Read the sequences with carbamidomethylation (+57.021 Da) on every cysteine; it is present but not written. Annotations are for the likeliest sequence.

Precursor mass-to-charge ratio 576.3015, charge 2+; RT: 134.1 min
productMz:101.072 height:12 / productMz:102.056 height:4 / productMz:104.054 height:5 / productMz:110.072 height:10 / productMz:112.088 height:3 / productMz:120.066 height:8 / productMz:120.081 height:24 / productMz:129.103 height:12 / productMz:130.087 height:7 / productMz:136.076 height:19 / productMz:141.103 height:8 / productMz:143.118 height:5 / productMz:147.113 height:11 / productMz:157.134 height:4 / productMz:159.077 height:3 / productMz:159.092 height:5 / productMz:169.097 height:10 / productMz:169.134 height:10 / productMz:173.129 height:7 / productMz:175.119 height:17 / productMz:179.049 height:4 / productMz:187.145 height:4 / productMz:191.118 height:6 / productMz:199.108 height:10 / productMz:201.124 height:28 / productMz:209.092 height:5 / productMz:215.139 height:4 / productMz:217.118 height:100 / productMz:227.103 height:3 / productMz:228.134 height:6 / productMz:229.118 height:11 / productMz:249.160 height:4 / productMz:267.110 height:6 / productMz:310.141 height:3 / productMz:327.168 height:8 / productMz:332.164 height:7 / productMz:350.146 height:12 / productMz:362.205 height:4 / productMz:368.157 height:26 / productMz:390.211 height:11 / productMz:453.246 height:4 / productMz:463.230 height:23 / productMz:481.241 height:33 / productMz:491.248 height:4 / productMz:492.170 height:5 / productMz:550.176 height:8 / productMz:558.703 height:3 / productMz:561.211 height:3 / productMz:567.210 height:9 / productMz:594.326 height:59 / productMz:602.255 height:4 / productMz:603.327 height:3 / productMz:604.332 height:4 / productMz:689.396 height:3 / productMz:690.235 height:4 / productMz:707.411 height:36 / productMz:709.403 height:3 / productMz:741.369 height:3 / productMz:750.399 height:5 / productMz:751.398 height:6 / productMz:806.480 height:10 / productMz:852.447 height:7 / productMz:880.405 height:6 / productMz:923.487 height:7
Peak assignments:
101.072,imm. Q
102.056,imm. E
120.081,imm. F
129.103,y1-18
130.087,y1-17
147.113,y1
201.124,a2
229.118,b2
362.205,y3
453.246,y8-18(2+)
491.248,y4
604.332,y5
751.398,y6
852.447,y7
923.487,y8
Plausible peptides:
1. DLATFLESQK [99%]
Monoisotopic mass: 1150.5870 Da | Mass error: +1.3 ppm | Backbone bonds with an ion: 7 of 9 | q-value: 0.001 | Source protein: Serine/threonine-protein kinase TAO3 (TAOK3, A0A3Q2TRY2) | Protein positions: 544-553 | Stretches of unproven order: D1-L2, S8-Q9

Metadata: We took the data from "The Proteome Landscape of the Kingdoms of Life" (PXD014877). Recorded for this sample: organism: Gallus gallus; fraction: high-pH fraction 7. Proteins were cut into peptides with trypsin. Instrument used: Q Exactive. Fragmentation used: HCD.